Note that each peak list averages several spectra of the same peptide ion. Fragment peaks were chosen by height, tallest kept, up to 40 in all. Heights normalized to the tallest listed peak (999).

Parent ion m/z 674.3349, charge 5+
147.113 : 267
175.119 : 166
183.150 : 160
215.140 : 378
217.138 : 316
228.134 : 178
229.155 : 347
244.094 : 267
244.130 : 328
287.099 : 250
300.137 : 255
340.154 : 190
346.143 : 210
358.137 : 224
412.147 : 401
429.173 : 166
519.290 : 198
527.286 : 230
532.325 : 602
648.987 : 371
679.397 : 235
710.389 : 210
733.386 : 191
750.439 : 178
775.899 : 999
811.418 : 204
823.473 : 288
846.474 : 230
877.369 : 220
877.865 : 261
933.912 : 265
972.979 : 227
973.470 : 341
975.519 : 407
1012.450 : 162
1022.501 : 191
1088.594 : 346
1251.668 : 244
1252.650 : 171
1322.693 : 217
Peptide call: HNGGQVIHSADERVPFAEVVSDGSEAFPFLR, probability 60%
Explained peaks: 532.325: y4, 975.519: y18-NH3++, 648.987: b18+++, 973.470: b18++ iso1, 679.397: y5, 972.979: b18++, 1022.501: b19++, 733.386: y6-NH3, 750.439: y6, 175.119: y1

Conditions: Species sampled: Escherichia coli. MS2 fragmentation method: HCD.